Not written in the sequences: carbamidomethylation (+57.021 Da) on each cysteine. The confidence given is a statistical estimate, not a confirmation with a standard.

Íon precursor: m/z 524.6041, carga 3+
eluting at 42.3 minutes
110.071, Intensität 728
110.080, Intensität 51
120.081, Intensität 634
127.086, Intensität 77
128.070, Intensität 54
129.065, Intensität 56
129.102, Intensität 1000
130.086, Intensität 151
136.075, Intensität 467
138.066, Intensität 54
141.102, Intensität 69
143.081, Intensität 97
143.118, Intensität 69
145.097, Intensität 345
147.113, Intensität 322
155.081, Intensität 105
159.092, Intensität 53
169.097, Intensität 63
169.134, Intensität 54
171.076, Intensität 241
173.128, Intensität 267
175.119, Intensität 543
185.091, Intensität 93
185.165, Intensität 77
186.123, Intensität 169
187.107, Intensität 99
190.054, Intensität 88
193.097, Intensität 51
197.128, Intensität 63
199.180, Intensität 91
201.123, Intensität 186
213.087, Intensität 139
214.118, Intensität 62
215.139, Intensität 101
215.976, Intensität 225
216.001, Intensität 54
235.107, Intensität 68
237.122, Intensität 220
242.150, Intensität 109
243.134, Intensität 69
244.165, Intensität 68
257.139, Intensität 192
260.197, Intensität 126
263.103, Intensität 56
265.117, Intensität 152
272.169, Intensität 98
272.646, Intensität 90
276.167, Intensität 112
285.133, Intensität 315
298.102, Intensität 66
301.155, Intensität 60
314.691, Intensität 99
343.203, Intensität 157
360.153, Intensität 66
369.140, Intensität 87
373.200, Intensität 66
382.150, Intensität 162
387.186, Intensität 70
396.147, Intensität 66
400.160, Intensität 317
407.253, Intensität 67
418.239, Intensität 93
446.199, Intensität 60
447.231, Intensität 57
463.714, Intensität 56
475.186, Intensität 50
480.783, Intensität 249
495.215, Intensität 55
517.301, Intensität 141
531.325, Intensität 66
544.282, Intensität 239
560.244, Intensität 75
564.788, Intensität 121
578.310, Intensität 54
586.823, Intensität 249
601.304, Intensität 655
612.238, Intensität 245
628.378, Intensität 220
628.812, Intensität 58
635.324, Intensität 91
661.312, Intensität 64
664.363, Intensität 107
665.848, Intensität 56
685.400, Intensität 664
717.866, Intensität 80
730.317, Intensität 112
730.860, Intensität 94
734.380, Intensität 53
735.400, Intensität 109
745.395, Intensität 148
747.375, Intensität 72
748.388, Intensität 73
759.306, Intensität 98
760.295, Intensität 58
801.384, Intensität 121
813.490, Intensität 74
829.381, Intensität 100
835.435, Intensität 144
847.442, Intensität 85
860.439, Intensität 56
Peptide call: HFDPDFKGPVKD[Methyl]R
Est. probability: 75%
Could also be: HFDPDFKGPVK[Methyl]DR (10%)
Observed mass: 1570.790 Da
Marked peaks for the first candidate: 110.071 is imm. H, 685.400 is y6+, 120.081 is imm. F, 175.119 is y1+, 400.160 is b3+, 285.133 is b2+, 586.823 is y10++, 480.783 is y8++, 612.238 is b5+, 628.378 is y5+, 257.139 is a2+, 382.150 is b3-H2O+, 343.203 is y6++, 314.691 is y5++, 759.306 is b6+, 635.324 is y11-H2O++, 717.866 is y12++, 813.490 is y7+, 407.253 is y7++, 360.153 is FDP internal, 531.325 is y4+, 463.714 is b8-H2O++, 578.310 is y10-NH3++

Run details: Protease used: trypsin. The instrument in this experiment was Q Exactive HF-X; ions were fragmented by HCD.